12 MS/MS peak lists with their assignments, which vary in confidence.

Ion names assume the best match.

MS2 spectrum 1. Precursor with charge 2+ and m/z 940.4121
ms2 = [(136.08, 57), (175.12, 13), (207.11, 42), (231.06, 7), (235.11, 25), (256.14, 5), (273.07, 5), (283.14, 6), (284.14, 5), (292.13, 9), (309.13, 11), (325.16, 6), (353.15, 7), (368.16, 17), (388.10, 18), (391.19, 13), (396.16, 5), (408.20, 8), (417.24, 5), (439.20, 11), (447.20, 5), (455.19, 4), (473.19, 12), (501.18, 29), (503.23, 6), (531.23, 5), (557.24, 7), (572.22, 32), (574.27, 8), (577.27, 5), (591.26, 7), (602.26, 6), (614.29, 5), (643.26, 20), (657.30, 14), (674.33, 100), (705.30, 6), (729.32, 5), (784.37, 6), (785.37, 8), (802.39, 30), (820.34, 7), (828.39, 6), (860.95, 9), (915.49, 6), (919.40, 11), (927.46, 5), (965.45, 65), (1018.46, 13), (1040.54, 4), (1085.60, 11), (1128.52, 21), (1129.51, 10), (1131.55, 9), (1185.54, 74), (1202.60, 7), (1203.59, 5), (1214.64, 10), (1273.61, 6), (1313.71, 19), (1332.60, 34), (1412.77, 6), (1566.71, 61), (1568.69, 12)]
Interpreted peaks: -
Suggested sequence: unassigned
Measured neutral mass: 1878.810 Da

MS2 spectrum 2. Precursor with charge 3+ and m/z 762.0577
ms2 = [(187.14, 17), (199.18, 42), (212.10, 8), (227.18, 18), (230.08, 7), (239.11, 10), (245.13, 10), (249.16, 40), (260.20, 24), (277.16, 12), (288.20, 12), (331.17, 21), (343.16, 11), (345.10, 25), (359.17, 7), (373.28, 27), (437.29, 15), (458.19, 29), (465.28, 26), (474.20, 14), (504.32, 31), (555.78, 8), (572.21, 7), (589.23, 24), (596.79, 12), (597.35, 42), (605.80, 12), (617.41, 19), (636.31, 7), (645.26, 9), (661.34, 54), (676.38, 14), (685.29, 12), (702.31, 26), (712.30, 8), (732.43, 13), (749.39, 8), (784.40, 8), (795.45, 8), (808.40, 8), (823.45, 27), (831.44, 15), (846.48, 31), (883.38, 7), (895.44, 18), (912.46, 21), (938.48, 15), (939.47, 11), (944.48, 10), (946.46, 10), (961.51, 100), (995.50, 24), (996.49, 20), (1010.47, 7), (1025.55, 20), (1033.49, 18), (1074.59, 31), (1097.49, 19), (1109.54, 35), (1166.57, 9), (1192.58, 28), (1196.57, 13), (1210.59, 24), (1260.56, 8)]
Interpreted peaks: -
Suggested sequence: not identified
Measured neutral mass: 2283.151 Da

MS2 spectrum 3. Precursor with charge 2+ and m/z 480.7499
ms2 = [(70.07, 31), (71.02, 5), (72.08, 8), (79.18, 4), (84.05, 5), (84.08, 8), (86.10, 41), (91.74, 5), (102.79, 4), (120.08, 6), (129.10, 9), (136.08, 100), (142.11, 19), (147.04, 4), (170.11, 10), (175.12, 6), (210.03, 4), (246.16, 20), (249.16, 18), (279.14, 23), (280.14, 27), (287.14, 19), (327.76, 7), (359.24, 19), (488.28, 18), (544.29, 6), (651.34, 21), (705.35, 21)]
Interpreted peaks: -
Suggested sequence: unknown
Measured neutral mass: 959.485 Da

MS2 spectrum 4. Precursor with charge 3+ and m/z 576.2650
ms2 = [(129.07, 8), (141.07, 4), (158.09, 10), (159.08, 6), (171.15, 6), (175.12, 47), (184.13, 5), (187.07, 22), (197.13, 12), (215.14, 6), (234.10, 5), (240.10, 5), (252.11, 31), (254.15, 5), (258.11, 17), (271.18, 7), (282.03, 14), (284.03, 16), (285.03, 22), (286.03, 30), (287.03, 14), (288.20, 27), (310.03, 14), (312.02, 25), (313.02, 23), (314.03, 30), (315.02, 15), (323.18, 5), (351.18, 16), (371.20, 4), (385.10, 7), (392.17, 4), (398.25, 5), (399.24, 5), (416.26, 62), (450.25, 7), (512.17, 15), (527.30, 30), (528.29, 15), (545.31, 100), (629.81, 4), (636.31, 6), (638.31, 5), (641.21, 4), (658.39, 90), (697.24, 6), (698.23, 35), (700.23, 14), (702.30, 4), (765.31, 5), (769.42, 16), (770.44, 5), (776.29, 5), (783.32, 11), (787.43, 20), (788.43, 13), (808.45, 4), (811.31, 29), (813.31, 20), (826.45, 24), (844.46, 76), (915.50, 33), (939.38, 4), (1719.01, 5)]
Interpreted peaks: -
Suggested sequence: no confident match
Measured neutral mass: 1725.773 Da

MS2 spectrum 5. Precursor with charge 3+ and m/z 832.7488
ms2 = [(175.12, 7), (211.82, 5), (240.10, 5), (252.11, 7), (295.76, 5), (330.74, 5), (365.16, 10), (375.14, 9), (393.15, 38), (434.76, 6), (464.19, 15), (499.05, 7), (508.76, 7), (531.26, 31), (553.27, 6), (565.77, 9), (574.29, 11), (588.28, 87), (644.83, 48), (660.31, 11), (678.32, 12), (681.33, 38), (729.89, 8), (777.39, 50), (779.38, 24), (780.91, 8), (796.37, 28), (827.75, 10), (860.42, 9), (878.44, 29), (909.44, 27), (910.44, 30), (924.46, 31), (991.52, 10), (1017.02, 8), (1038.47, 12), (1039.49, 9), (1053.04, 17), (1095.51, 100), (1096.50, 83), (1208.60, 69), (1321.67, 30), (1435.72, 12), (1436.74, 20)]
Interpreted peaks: -
Suggested sequence: unidentified
Measured neutral mass: 2495.225 Da

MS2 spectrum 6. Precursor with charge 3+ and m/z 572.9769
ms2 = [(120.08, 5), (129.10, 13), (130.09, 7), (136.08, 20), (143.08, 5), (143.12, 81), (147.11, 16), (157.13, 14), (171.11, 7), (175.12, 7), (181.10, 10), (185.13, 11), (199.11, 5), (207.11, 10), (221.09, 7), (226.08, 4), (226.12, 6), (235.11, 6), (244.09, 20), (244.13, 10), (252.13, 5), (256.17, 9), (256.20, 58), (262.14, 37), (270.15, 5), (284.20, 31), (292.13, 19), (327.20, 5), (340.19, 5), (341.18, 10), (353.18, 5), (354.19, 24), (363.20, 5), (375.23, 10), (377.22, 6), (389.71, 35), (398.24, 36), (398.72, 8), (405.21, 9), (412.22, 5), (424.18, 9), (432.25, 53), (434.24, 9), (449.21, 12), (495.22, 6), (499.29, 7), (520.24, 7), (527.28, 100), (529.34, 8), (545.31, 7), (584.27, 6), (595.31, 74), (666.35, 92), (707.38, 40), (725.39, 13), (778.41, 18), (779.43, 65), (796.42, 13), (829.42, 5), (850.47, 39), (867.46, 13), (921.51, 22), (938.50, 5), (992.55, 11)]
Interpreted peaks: -
Suggested sequence: no confident match
Measured neutral mass: 1715.909 Da

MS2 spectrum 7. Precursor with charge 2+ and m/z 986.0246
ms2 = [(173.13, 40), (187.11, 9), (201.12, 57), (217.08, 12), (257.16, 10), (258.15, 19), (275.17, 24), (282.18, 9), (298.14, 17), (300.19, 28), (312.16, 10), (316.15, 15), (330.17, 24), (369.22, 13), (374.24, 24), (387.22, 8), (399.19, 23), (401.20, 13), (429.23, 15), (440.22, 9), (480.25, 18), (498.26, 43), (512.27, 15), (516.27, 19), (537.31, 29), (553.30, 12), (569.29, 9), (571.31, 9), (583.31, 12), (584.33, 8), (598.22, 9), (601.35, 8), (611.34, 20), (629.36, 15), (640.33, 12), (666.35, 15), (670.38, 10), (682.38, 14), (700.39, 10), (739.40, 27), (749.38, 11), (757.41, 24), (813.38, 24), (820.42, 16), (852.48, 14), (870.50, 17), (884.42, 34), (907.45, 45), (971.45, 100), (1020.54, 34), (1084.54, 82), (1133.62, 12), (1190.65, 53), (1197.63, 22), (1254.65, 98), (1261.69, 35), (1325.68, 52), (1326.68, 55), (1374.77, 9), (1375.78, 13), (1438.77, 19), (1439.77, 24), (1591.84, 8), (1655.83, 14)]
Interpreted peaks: -
Suggested sequence: no peptide assigned
Measured neutral mass: 1970.035 Da

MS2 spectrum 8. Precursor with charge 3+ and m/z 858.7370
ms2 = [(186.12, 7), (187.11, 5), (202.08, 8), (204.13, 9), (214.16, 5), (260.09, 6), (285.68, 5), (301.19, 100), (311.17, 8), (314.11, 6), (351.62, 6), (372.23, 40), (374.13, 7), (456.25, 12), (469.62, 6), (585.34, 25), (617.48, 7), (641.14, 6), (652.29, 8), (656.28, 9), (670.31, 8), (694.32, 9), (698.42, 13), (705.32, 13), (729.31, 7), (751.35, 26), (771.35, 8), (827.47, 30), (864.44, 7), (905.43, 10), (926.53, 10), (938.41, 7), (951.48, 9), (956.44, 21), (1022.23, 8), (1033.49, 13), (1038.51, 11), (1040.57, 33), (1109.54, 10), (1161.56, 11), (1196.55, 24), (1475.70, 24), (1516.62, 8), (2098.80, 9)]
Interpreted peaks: -
Suggested sequence: none found
Measured neutral mass: 2573.189 Da

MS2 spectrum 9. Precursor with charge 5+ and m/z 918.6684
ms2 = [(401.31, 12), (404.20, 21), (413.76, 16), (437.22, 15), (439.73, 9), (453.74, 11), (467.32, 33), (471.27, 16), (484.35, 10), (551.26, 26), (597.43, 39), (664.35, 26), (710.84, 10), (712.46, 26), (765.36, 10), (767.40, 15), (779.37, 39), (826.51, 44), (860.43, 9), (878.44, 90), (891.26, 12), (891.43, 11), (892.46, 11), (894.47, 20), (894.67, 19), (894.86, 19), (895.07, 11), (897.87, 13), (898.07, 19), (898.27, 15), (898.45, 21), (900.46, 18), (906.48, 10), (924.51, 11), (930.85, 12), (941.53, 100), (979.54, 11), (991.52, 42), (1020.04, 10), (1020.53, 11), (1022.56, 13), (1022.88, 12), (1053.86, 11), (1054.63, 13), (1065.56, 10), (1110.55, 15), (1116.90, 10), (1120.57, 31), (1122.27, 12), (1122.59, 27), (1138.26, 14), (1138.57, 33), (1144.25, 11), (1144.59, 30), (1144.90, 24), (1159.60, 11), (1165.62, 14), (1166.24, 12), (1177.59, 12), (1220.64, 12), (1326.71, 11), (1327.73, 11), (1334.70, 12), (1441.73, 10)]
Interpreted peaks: -
Suggested sequence: not identified
Measured neutral mass: 4588.306 Da

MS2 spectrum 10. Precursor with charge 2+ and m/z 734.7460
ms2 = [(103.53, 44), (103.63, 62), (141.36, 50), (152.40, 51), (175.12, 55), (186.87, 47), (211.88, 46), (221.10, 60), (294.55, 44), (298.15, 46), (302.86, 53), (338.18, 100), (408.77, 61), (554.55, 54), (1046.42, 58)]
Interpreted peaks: -
Suggested sequence: unknown
Measured neutral mass: 1467.477 Da

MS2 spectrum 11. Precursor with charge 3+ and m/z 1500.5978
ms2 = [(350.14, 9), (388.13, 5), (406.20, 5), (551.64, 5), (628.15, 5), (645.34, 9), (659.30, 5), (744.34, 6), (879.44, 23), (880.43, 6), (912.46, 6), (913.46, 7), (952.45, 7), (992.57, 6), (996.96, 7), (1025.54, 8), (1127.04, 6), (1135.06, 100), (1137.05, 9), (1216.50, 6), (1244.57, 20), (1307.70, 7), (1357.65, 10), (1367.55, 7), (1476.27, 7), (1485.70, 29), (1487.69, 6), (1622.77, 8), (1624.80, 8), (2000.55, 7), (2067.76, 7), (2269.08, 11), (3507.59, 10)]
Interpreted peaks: -
Suggested sequence: no peptide assigned
Measured neutral mass: 4498.772 Da

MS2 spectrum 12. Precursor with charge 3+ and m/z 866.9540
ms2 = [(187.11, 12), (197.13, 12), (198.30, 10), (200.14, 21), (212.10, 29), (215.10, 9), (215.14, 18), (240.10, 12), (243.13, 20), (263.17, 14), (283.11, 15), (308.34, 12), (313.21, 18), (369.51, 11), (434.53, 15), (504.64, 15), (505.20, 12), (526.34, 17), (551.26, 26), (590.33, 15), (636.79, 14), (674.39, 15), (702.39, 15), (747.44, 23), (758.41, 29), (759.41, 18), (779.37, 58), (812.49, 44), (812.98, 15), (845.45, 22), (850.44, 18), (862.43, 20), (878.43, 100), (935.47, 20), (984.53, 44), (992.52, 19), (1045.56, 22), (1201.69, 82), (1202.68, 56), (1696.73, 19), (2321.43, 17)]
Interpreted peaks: -
Suggested sequence: unidentified
Measured neutral mass: 2597.840 Da

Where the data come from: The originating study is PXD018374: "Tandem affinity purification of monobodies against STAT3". Origin (species): Homo sapiens. MS instrument: Q Exactive.